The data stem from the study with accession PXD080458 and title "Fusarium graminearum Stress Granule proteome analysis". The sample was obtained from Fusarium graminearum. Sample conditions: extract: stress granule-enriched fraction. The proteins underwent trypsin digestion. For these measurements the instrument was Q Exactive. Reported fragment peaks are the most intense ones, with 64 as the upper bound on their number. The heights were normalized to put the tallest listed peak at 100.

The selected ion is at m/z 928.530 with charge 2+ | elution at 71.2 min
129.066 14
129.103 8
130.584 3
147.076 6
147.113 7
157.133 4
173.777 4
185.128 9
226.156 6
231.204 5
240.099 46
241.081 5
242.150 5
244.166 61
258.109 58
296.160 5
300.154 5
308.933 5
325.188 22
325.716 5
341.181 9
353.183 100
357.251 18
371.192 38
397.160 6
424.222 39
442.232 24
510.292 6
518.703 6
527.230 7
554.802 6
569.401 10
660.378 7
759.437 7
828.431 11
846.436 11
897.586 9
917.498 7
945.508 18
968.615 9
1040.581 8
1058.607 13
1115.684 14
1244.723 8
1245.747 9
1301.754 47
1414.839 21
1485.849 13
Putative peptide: EQLAIGEFAQSLLVIPK
Confidence: very strong
Modifications: none
Share of listed intensity explained: 74%
Annotation:
147.113: y1 +K
244.166: y2 +P
357.251: y3 +I
569.401: y5 +LV
897.586: y8 +QSL
968.615: y9 +A
1115.684: y10 +F
1244.723: y11 +E
1301.754: y12 +G
1414.839: y13 +I
1485.849: y14 +A
258.109: b2 +EQ
371.192: b3 +L
442.232: b4 +A
129.103: y1-H2O
226.156: y2-H2O
240.099: b2-H2O
241.081: b2-NH3
353.183: b3-H2O
424.222: b4-H2O
157.133: int LA-CO
185.128: int LA
242.150: int QL
300.154: int IGE